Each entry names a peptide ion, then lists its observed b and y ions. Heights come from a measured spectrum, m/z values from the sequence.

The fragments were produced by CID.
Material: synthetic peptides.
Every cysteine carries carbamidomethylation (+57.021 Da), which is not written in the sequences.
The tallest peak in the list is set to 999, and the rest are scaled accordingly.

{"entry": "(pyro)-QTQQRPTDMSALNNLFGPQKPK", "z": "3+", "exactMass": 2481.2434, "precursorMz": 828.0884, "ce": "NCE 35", "peaks": [[244.17,70,"y2"],[313.16,10,"b5 2+"],[327.70,40,"y6 2+"],[341.15,30,"b3"],[372.26,50,"y3"],[401.23,50,"y7 2+"],[412.21,40,"b7 2+"],[469.20,80,"b4"],[500.32,30,"y4"],[514.80,60,"y9 2+"],[535.24,50,"b9 2+"],[571.82,90,"y10 2+"],[578.76,80,"b10 2+"],[597.37,230,"y5"],[614.27,60,"b11 2+"],[625.31,330,"b5"],[628.36,250,"y11 2+"],[654.39,549,"y6"],[663.88,30,"y12 2+"],[670.82,70,"b12 2+"],[707.40,50,"y13 2+"],[722.36,30,"b6"],[727.84,120,"b13 2+"],[772.92,430,"y14 2+"],[784.86,310,"b14 2+"],[801.46,999,"y7"],[841.40,430,"b15 2+"],[880.95,20,"y16 2+"],[914.55,190,"y8"],[929.48,290,"y17 2+"],[938.43,519,"b8"],[943.45,20,"b17 2+"],[991.97,10,"b18 2+"],[1007.53,30,"y18 2+"],[1028.59,240,"y9"],[1056.00,50,"b19 2+"],[1069.47,220,"b9"],[1071.56,70,"y19 2+"],[1142.63,310,"y10"],[1156.51,170,"b10"],[1168.58,60,"b21 2+"],[1186.11,20,"y21 2+"],[1227.54,500,"b11"],[1255.72,50,"y11"],[1326.75,20,"y12"],[1340.63,240,"b12"],[1413.78,20,"y13"],[1454.67,60,"b13"],[1568.71,60,"b14"],[1681.80,70,"b15"],[1828.86,70,"b16"],[1885.89,30,"b17"]]}

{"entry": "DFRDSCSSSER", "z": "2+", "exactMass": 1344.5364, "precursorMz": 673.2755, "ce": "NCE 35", "peaks": [[419.20,20,"b3"],[534.23,40,"b4"],[542.23,10,"y9 2+"],[615.76,999,"y10 2+"],[812.32,60,"y7"],[927.35,30,"y8"],[1171.43,30,"b10"]]}

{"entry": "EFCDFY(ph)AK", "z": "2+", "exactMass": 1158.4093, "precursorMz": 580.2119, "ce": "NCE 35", "peaks": [[218.15,190,"y2"],[277.12,40,"b2"],[437.15,30,"b3"],[442.16,919,"y6 2+"],[461.18,839,"y3"],[515.69,30,"y7 2+"],[552.18,50,"b4"],[608.25,460,"y4"],[699.24,10,"b5"],[723.27,999,"y5"],[883.31,190,"y6"],[942.27,10,"b6"],[1013.31,10,"b7"]]}